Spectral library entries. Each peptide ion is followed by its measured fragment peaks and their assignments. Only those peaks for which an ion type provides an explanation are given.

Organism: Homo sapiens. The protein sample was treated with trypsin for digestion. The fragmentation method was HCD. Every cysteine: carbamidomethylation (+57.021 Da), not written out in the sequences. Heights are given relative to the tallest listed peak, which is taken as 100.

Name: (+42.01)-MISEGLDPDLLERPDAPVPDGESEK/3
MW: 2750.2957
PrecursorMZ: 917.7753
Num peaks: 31
146.0639 6 a1
147.1134 5 y1
174.0592 30 b1
183.1138 29 internal IS-H2O
199.0728 22 internal SE-H2O
201.1239 6 internal IS
217.0831 26 internal SE
274.1039 69 internal SEG
284.0895 15 internal DGE-H2O
287.1435 100 b2
302.0995 16 internal DGE
312.1569 26 internal VPD
356.1656 70 b3-H2O
363.1883 5 y3
369.1812 13 internal VPDG
374.1751 32 b3
387.1886 26 internal ISEG
415.1823 5 internal EGLD
485.2079 67 b4-H2O
542.2249 5 b5-H2O
549.2535 45 y5
560.2410 95 b5
673.3259 19 b6
724.4059 5 internal PDLLER
761.3323 41 y7
982.4902 77 y18++
1028.5012 26 y10
1040.0020 27 y19++
1096.5337 6 y20++
1125.0508 32 y21++
1189.5848 7 y22++
Confidence: very strong, 99%